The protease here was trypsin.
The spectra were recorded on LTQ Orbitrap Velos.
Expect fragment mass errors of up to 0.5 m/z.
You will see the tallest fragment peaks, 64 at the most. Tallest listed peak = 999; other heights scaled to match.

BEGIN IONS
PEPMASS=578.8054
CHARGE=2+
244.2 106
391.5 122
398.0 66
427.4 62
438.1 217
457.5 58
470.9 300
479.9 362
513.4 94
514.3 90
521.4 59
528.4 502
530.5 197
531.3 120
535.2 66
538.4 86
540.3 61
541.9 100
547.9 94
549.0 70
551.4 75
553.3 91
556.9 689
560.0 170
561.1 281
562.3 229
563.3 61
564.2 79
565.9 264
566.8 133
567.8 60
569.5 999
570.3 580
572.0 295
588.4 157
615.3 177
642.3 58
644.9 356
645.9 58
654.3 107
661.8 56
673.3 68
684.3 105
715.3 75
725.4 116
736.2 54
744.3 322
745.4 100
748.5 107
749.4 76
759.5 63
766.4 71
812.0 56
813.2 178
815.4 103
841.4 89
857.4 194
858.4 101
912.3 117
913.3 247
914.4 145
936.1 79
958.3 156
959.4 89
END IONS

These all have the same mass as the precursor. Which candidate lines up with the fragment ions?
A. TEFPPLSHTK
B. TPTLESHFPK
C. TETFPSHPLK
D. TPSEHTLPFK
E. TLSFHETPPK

B

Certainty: 0.99
Peak identities: 244.2 is y2; 470.9 is y8-H2O 2+; 479.9 is y8 2+; 528.4 is y4 or y9 2+; 569.5 is precursor-H2O 2+; 615.3 is y5; 744.3 is y6; 745.4 is y6 iso1; 766.4 is b7; 857.4 is y7; 858.4 is y7 iso1; 913.3 is b8; 914.4 is b8 iso1; 958.3 is y8; 959.4 is y8 iso1